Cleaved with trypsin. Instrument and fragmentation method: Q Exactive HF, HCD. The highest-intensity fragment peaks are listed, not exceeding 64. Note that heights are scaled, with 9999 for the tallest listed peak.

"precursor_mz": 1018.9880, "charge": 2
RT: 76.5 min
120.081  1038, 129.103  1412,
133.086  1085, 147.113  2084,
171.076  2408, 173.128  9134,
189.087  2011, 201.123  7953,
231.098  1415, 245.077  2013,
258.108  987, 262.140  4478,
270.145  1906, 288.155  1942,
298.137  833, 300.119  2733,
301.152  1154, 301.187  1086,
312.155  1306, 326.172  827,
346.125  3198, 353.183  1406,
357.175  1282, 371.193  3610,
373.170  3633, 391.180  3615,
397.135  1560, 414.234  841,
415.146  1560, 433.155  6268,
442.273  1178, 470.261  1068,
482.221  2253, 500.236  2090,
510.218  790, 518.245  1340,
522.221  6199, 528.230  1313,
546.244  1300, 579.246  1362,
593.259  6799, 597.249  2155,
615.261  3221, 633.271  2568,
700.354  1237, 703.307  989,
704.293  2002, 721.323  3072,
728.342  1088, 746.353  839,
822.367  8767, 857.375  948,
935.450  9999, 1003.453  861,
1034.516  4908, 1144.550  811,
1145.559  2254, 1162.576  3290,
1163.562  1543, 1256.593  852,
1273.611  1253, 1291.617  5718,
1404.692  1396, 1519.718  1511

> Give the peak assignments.
y1 = 147.113, y2 = 262.140, y3 = 391.180, y4 = 522.221, y5 = 593.259, y6 = 721.323, y7 = 822.367, y8 = 935.450, y9 = 1034.516, y10 = 1162.576, y11 = 1291.617, y12 = 1404.692, y13 = 1519.718, b2 = 201.123, b3 = 288.155, b5 = 518.245, b6 = 633.271, b7 = 746.353, b9 = 1003.453, y1-18 = 129.103, y3-18 = 373.170, y6-18 = 703.307, y6-17 = 704.293, y10-17 = 1145.559, y11-18 = 1273.611, b3-18 = 270.145, b4-18 = 371.193, b5-18 = 500.236, b6-18 = 615.261, b7-18 = 728.342, a2 = 173.128, int. ST-18 = 171.076, int. ST = 189.087, int. TE = 231.098, int. ED = 245.077, int. EQ = 258.108, int. TQA = 301.152, int. TED = 346.125, int. EQV = 357.175, int. LTQA = 414.234, int. STED = 433.155, int. IEQV = 470.261

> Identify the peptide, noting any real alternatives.
SLSTEDIEQVLTQAMEDK (99%)

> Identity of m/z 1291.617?
m/z 1291.617 is assigned as y11, that is, the last 11 residues (EQVLTQAMEDK), charge 1+.